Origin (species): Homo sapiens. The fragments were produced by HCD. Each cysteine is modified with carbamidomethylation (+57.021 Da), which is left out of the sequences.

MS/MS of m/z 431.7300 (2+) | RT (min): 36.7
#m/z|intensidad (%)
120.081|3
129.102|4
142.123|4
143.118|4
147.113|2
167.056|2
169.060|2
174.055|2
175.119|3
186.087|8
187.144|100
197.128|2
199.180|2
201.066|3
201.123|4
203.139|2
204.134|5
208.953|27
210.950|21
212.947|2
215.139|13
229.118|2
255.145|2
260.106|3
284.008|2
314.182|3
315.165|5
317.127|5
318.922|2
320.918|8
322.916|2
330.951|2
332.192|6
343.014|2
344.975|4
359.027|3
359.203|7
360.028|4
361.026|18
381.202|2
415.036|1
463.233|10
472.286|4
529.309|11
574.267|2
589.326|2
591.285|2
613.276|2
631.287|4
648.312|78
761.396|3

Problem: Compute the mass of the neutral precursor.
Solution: The value is 861.445 Da, the product of (m/z − 1.00728) and 2.

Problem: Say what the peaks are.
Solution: y1-H2O at 129.102 | y1 at 147.113 | internal GQ at 186.087 | a2 at 187.144 | b2-H2O at 197.128 | y2 at 204.134 | b2 at 215.139 | internal QM at 260.106 | y3-H2O at 314.182 | y3-NH3 at 315.165 | internal GQM at 317.127 | y3 at 332.192 | y7^2 at 381.202 | y4 at 463.233 | y5-NH3 at 574.267 | y5 at 591.285 | y6-NH3 at 631.287 | y6 at 648.312 | y7 at 761.396

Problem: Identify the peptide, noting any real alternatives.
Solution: TIGQMQGK
How sure: good

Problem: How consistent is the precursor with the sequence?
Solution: The m/z calculates to 431.7262, so the error is +8.8 ppm.

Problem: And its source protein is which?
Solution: Protein phosphatase methylesterase 1 (PPME1, Q9Y570), residues 331 to 338.

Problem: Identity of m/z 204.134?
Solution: m/z 204.134, ion y2, the last 2 residues (GK), charge 1+.